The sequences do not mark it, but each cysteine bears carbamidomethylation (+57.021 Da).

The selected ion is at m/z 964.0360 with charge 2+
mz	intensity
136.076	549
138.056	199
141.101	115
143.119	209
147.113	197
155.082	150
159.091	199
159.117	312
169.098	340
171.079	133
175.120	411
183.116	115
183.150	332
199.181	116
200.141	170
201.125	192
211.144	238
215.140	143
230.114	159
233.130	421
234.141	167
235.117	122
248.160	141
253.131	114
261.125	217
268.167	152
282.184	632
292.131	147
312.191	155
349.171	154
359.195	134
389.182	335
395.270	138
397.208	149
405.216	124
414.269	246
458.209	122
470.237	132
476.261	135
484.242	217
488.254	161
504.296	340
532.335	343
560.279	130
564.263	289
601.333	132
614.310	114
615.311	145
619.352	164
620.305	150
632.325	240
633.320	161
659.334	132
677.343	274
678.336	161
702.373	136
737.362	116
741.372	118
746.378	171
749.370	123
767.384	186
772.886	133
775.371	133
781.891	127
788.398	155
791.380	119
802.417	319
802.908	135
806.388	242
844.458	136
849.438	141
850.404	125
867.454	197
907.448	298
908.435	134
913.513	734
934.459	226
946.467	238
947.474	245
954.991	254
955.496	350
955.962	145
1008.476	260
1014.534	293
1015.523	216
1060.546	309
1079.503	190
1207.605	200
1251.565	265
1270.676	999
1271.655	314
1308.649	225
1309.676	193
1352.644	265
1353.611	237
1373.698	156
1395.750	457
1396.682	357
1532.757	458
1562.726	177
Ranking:
- PALLHSTFFPALQGAQTK [very high]
Mods: none | Formula: C90H139N23O24 | Error: +11.0 ppm | Matched intensity: 20% | From protein: Tryptophan--tRNA ligase, cytoplasmic (WARS1, P23381) | Measured neutral mass: 1926.057 Da | Residues the ladder does not order: P1-A2, T7-F9, P10-L12, Q13-Q16
Explained peaks: 147.11 is y1+, 248.16 is y2+, 632.33 is y6+, 913.51 is y9+, 1395.75 is y13+, 1532.76 is y14+, 169.10 is b2+, 282.18 is b3+, 395.27 is b4+, 619.35 is b6+, 1014.53 is b9+, 359.20 is y3-NH3+, 615.31 is y6-NH3+, 141.10 is a2+, 955.50 is precursor-NH3++

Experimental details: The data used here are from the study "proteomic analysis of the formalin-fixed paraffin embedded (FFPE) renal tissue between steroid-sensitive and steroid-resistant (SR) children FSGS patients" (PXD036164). The biological source of the sample is Homo sapiens. Experimental condition: material: kidney biopsy, formalin-fixed paraffin-embedded; clinical group: focal segmental glomerulosclerosis (children). Digestion of the proteins employed trypsin. MS/MS on Q Exactive HF, fragmentation by HCD.